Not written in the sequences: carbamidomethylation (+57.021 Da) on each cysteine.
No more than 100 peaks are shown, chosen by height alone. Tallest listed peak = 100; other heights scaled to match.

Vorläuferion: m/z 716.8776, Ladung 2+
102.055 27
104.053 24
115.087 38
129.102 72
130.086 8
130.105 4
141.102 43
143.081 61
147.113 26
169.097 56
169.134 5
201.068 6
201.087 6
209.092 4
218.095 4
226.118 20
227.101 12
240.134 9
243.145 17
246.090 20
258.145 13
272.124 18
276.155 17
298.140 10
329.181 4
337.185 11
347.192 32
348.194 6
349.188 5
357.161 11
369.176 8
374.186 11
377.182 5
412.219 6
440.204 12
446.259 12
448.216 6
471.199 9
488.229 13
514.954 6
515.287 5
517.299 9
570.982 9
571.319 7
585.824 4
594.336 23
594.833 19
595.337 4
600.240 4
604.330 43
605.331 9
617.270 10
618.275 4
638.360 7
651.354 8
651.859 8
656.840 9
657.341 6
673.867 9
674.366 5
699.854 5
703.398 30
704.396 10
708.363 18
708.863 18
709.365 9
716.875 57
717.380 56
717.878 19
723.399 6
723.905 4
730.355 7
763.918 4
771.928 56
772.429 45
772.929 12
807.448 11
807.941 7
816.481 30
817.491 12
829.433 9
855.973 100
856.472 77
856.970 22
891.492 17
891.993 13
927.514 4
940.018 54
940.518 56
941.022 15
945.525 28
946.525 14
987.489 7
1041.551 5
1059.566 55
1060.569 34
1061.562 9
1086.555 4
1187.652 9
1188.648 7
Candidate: MNKNELVSAVAEK
Confidence: high
Modified residues: none | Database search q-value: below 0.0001
Annotation:
m/z 147.113: y1
m/z 276.155: y2
m/z 347.192: y3
m/z 446.259: y4
m/z 517.299: y5
m/z 604.330: y6
m/z 703.398: y7
m/z 816.481: y8
m/z 945.525: y9
m/z 1059.566: y10
m/z 1187.652: y11
m/z 594.336: y11^2
m/z 651.354: y12^2
m/z 246.090: b2
m/z 374.186: b3
m/z 488.229: b4
m/z 617.270: b5
m/z 730.355: b6
m/z 829.433: b7
m/z 987.489: b9
m/z 1086.555: b10
m/z 129.102: y1-18
m/z 130.086: y1-17
m/z 258.145: y2-18
m/z 329.181: y3-18
m/z 927.514: y9-18
m/z 1041.551: y10-18
m/z 585.824: y11-17^2
m/z 357.161: b3-17
m/z 471.199: b4-17
m/z 600.240: b5-17
m/z 218.095: a2
m/z 708.363: precursor-17^2
m/z 716.875: precursor^2
m/z 102.055: immonium E
m/z 104.053: immonium M
m/z 130.105: y1-18+i
m/z 348.194: y3+i
m/z 594.833: y11^2+i
m/z 595.337: y11^2+2i
m/z 605.331: y6+i
m/z 618.275: b5+i
m/z 651.859: y12^2+i
m/z 704.396: y7+i
m/z 708.863: precursor-17^2+i
m/z 709.365: precursor-17^2+2i
m/z 717.380: precursor^2+i
m/z 717.878: precursor^2+2i
m/z 817.491: y8+i
m/z 946.525: y9+i
m/z 1060.569: y10+i
m/z 1188.648: y11+i

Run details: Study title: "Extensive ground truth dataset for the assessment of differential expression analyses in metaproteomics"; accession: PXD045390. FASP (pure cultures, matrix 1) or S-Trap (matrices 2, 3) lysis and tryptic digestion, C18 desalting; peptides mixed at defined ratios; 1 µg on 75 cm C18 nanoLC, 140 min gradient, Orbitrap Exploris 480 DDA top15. Protease for the digest: trypsin. Recorded with HCD fragmentation (instrument: Orbitrap Exploris 480).